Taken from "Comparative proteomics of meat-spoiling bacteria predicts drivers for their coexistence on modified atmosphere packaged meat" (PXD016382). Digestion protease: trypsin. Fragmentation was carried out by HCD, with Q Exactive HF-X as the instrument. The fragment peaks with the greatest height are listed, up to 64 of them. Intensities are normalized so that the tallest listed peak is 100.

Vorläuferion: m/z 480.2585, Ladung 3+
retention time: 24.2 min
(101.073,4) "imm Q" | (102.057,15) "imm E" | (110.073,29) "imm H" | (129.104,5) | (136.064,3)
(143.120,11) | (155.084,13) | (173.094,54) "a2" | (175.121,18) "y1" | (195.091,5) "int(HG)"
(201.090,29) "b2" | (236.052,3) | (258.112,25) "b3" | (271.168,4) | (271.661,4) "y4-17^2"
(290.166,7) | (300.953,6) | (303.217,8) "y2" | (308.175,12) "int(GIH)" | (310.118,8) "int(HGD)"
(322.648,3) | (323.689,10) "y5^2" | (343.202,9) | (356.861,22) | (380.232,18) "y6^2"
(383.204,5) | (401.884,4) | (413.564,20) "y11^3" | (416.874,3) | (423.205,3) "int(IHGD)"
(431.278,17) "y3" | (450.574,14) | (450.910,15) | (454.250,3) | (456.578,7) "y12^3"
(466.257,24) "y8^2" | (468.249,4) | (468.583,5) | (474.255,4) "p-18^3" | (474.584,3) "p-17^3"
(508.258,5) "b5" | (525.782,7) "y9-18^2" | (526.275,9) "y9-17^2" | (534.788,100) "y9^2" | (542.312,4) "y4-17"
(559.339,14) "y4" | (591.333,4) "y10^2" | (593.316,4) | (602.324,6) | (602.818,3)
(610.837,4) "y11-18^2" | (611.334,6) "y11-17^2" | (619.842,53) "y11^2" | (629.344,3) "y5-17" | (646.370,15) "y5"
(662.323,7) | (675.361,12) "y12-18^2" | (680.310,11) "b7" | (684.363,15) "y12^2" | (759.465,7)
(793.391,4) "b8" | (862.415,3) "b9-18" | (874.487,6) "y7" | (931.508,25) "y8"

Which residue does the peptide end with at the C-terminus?
Arginine [R].

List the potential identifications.
1) AEGIHGDLSQQKR	99%